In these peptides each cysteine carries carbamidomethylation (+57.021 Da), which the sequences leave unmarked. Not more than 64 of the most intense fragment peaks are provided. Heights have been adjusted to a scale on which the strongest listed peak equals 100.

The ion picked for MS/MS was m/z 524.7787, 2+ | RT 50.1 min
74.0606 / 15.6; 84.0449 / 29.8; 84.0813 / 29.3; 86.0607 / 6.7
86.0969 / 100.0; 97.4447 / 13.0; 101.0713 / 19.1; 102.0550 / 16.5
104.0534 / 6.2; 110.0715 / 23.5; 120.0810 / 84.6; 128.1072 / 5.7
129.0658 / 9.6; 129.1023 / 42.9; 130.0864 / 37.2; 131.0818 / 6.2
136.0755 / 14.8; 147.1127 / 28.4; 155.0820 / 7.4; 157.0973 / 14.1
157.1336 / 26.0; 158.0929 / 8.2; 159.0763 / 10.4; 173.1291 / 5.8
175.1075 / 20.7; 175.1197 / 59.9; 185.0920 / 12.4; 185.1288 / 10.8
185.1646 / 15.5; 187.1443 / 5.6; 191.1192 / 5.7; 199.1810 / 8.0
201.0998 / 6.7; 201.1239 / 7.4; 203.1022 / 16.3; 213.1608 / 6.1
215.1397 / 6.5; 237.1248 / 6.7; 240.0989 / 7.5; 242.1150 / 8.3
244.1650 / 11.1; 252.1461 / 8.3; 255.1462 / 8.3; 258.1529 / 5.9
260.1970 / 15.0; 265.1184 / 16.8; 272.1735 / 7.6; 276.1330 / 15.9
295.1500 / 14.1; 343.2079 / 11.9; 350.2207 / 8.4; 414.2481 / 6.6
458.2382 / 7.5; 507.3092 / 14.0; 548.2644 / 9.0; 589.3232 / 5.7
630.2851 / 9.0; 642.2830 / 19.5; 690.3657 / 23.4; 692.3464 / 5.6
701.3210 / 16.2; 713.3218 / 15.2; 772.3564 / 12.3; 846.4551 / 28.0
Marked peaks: 147.1127 is y1 +K, 260.1970 is y2 +L, 589.3232 is y5 +EEA, 690.3657 is y6 +T, 846.4551 is y8 +GV, 203.1022 is b2 +TT, 129.1023 is y1-H2O, 130.0864 is y1-NH3, 185.0920 is b2-H2O, 242.1150 is b3-H2O, 74.0606 is a1, 175.1075 is a2, 84.0449 is imm. E-H2O, 84.0813 is imm. K-NH3, 86.0969 is imm. L/I, 102.0550 is imm. E
Candidate peptides:
1. TTGVTEEALK: very strong, 99%
PTMs: none
Calculated monoisotopic mass: 1047.5448 Da
Protein's organism: Mus musculus
Precursor neutral mass: 1047.543 Da
Specificity: one end was not made by the enzyme

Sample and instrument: Species of origin: Mus musculus. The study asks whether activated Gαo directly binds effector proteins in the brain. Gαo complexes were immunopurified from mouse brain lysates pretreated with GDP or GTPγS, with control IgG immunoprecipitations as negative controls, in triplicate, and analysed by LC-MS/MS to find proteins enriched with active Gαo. Experimental condition: material: whole brain lysate immunoprecipitate; treatment: anti-Gαo IP, GDP; dose: 100 µM nucleotide; extract: gel plug in-gel tryptic digest. Digestion: trypsin. For these measurements the instrument was Q Exactive Plus and fragmentation was done by HCD.